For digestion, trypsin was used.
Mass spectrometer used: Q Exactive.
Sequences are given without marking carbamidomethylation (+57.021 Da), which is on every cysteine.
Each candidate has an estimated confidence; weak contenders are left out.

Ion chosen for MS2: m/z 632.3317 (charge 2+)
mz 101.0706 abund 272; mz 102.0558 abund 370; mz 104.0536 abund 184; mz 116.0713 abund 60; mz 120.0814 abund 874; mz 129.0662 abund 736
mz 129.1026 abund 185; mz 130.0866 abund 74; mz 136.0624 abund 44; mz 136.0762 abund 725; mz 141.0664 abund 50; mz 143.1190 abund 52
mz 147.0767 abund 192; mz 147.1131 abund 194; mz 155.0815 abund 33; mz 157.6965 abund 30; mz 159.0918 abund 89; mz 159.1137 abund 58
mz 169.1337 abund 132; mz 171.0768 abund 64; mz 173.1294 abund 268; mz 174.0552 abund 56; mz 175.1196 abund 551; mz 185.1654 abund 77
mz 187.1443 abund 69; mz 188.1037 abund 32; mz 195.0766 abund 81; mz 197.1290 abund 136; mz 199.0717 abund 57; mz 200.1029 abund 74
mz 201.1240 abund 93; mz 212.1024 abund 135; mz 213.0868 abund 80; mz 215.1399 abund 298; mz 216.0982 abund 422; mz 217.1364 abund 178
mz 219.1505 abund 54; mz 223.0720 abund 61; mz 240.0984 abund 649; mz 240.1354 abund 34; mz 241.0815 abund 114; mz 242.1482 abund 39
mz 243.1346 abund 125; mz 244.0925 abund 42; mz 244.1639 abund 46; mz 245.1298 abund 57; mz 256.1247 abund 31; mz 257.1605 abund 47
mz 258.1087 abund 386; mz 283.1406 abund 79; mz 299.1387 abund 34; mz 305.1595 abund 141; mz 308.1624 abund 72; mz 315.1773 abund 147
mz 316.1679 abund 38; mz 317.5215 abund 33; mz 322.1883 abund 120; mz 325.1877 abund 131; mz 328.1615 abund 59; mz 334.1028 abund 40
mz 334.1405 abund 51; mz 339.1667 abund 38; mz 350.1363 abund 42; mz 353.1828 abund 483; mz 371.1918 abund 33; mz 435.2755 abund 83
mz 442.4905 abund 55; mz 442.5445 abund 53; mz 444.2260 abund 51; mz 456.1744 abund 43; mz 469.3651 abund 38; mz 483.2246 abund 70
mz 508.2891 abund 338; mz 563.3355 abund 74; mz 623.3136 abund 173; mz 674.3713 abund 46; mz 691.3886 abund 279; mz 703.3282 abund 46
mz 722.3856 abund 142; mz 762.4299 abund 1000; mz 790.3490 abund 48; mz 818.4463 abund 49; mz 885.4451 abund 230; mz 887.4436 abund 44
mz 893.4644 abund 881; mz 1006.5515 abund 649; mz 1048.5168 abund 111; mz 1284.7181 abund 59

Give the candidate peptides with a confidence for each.
EQLMAQQLFR (almost certain)

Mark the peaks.
101.07 (imm. Q); 102.06 (a1); 104.05 (imm. M); 120.08 (imm. F); 175.12 (y1); 200.10 (internal AQ); 240.10 (b2-H2O); 241.08 (b2-NH3); 242.15 (internal QL); 258.11 (b2); 305.16 (y2-NH3); 316.17 (internal LMA); 322.19 (y2); 328.16 (internal AQQ); 353.18 (b3-H2O); 371.19 (b3); 435.28 (y3); 444.23 (internal QLMA); 563.34 (y4); 674.37 (y5-NH3); 691.39 (y5); 762.43 (y6); 893.46 (y7); 1006.55 (y8)

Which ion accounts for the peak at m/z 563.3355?
Ion y4 is the peak at m/z 563.3355: the last 4 residues (QLFR), charge 1+.

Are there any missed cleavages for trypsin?
There are none.

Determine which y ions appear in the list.
y1, y2, y3, y4, y5, y6, y7 and y8.

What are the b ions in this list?
b2 and b3.